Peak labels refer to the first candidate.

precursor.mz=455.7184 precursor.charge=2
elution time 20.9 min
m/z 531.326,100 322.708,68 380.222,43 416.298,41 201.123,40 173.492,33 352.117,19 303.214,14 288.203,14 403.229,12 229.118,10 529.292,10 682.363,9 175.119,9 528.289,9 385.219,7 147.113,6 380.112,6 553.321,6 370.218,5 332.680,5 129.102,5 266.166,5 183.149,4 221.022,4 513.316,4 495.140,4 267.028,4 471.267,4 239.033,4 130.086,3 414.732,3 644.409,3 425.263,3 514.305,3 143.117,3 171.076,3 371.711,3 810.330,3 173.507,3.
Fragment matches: {"147.113": "y1", "303.214": "y2", "416.298": "y3", "531.326": "y4", "266.166": "y4^2", "644.409": "y5", "322.708": "y5^2", "380.222": "y6^2", "267.028": "b2", "380.112": "b3", "495.140": "b4", "129.102": "y1-18", "130.086": "y1-17", "513.316": "y4-18", "371.711": "y6-17^2", "239.033": "a2", "352.117": "a3", "201.123": "internal DI-28", "229.118": "internal DI", "385.219": "internal DIR"}
ID: C(+47.98)DIDIRK
How sure: probable
Modifications: trioxidation on C1 | Chemical formula: C35H63N11O15S | Theoretical neutral mass: 909.4226 Da | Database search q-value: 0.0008 | Stretches of unproven order: none

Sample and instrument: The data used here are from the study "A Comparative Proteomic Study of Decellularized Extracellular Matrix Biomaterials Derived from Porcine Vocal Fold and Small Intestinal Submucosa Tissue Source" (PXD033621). Sampled organism(s): Sus scrofa. Experimental condition: material: small intestinal submucosa; treatment: decellularized (commercial). Peptides were produced with trypsin as the protease. Instrument | Orbitrap Fusion.